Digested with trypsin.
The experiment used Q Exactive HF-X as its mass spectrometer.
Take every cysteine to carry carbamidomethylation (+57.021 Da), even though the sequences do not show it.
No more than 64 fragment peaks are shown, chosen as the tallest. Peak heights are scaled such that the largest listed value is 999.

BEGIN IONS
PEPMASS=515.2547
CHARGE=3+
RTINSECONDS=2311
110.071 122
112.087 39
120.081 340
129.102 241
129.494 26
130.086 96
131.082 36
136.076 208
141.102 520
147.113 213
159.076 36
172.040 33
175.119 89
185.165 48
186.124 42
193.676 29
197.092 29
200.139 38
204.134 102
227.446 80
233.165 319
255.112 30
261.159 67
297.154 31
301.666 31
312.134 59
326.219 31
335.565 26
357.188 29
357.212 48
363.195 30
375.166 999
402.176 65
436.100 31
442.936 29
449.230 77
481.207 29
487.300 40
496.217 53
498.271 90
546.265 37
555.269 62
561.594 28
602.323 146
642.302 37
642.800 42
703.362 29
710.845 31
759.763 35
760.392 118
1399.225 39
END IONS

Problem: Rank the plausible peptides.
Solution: IFSSPDHGTPAATSR (confidence 99%)

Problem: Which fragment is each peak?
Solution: 110.071 (Imm-H), 112.087 (Imm-R-NH3), 120.081 (Imm-F), 175.119 (y1), 233.165 (a2), 261.159 (b2), 301.666 (y6^2), 363.195 (y3), 449.230 (y9^2), 546.265 (y11-H2O^2), 555.269 (y11^2), 602.323 (y6), 642.302 (y13^2), 642.800 (y13^2 M+1), 760.392 (y8)